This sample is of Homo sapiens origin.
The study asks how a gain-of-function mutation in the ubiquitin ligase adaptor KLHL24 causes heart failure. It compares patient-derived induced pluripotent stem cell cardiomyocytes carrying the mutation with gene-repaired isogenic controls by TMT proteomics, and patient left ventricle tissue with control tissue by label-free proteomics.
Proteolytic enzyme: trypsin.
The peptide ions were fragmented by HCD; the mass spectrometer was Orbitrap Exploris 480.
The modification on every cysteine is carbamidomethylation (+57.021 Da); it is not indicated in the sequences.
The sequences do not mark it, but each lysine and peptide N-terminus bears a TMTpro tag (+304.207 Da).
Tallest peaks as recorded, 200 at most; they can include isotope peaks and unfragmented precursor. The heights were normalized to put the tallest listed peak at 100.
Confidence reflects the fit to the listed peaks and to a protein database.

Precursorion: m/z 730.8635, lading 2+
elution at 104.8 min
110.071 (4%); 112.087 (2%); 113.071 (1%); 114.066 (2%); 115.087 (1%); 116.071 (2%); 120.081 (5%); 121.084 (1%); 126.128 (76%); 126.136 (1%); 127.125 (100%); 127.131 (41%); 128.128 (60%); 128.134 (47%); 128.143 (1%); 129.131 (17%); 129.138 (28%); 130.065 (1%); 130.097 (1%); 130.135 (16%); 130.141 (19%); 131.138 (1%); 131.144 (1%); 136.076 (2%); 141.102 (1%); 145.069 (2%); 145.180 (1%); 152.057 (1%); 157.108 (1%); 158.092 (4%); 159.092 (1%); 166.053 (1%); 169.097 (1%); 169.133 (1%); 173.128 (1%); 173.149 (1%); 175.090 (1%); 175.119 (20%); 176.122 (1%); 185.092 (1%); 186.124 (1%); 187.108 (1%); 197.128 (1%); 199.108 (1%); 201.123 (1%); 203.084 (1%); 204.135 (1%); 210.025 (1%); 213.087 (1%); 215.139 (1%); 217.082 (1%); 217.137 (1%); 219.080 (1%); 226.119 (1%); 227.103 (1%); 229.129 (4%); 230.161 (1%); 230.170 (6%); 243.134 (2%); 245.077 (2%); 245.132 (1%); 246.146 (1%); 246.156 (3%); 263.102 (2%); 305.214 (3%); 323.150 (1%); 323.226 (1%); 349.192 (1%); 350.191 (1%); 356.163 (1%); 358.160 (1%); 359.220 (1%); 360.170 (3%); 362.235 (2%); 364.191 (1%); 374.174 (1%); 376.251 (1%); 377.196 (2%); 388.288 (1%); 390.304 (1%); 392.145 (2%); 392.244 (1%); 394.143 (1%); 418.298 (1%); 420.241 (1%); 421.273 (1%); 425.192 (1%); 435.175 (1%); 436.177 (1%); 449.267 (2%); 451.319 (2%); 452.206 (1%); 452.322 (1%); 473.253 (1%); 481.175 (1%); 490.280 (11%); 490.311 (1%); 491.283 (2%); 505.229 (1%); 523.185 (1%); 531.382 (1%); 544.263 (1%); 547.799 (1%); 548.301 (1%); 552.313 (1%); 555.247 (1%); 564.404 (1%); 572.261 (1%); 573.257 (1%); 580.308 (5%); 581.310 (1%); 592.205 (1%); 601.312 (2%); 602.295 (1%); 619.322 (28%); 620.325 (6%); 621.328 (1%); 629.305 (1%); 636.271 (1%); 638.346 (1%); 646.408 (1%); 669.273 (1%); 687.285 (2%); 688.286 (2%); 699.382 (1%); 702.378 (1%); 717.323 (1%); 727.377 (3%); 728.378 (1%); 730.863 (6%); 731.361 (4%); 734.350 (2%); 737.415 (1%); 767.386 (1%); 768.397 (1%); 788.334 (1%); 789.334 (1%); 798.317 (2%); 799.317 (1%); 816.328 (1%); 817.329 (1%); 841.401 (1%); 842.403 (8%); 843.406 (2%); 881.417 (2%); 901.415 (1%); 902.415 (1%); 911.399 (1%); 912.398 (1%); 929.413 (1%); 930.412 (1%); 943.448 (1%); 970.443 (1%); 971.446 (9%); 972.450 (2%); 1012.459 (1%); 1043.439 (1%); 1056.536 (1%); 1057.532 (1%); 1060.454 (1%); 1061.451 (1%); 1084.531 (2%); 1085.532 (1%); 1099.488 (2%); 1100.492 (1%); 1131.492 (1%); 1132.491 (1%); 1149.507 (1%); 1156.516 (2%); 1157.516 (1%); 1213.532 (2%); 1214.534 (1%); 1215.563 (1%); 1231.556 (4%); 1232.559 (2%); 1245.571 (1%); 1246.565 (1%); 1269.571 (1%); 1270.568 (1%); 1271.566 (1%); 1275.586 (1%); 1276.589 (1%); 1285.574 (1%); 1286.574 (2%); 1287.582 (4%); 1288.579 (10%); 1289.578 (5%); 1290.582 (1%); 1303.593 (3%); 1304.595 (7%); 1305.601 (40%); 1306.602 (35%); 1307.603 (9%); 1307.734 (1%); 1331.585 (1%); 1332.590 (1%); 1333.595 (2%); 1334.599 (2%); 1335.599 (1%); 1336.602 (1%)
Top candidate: GSMFDELMAR
Confidence in the match: very strong, 99%
Chemical formula: C56[13C]7H102N14[15N]2O19S2 | Precursor error: +0.0 ppm | Matched intensity: 74% | Taxon: Homo sapiens | Precursor neutral mass: 1459.712 Da
Peak assignments: 112.087: R-NH3 immonium | 120.081: F immonium | 121.084: F immonium 13C | 126.128: reporter ion | 126.136: reporter ion | 127.125: reporter ion | 127.131: reporter ion | 128.128: reporter ion | 128.134: reporter ion | 128.143: reporter ion | 129.131: reporter ion | 129.138: reporter ion | 130.135: reporter ion | 130.141: reporter ion | 131.138: reporter ion | 131.144: reporter ion | 157.108: y1-H2O | 158.092: y1-NH3 | 175.090: int. MA-CO | 175.119: y1 | 176.122: y1 13C | 203.084: int. MA | 215.139: int. EL-CO | 217.082: int. DE-CO | 217.137: int. LM-CO | 219.080: int. SM | 229.129: y2-NH3 | 243.134: int. EL | 245.077: int. DE | 245.132: int. LM | 246.156: y2 | 263.102: int. FD | 305.214: tag ion | 356.163: int. ELM-H2O | 358.160: int. DEL | 360.170: y3-NH3 | 362.235: b1 | 374.174: int. ELM | 377.196: y3 | 392.145: int. FDE | 394.143: int. MFD | 421.273: a2 | 449.267: b2 | 473.253: y4-NH3 | 481.175: int. SMFD | 490.280: y4 | 491.283: y4 13C | 505.229: int. FDEL | 523.185: int. MFDE | 552.313: a3 | 580.308: b3 | 581.310: b3 13C | 601.312: y5-H2O | 602.295: y5-NH3 | 619.322: y5 | 620.325: y5 13C | 621.328: y5 13C2 | 699.382: a4 | 717.323: y6-NH3 | 727.377: b4 | 728.378: b4 13C | 730.863: precursor^2 | 731.361: precursor^2 13C | 734.350: y6 | 842.403: b5 | 843.406: b5 13C | 881.417: y7 | 943.448: a6 | 971.446: b6 | 972.450: b6 13C | 1012.459: y8 | 1056.536: a7 | 1057.532: a7 13C | 1084.531: b7 | 1085.532: b7 13C | 1099.488: y9 | 1100.492: y9 13C | 1215.563: b8